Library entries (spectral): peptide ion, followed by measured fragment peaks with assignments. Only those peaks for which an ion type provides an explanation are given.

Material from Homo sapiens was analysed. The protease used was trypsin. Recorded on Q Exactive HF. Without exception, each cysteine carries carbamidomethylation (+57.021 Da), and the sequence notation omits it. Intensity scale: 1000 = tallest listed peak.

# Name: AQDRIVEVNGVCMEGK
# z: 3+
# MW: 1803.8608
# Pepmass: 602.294
m/z (Th)	intensity	Annotation
102.056	137	Imm-E
129.102	490	y1-H2O
130.086	120	y1-NH3
133.043	183	Imm-C(cam)
147.113	144	y1
172.071	43	NG internal
183.075	40	b2-NH3
186.124	49	y2-H2O
200.102	63	b2
201.124	48	VE-CO internal
204.134	359	y2
229.118	48	VE internal
264.084	43	CM-CO internal
271.141	131	VNG internal
292.079	53	CM internal
315.168	148	y3-H2O
317.129	39	GVC internal
333.176	190	y3
421.121	124	CME internal
464.219	169	y4
471.229	187	b4
556.320	35	a5
584.315	197	b5
624.246	733	y5
666.364	35	b6-NH3
683.383	272	b6
723.314	43	y6
780.341	312	y7
784.428	187	a7
795.390	35	b7-NH3
812.428	1000	b7
877.344	59	y8-NH3
894.376	216	y8
911.486	127	b8
1082.546	38	b10
$$$$
Posterior probability: 0.99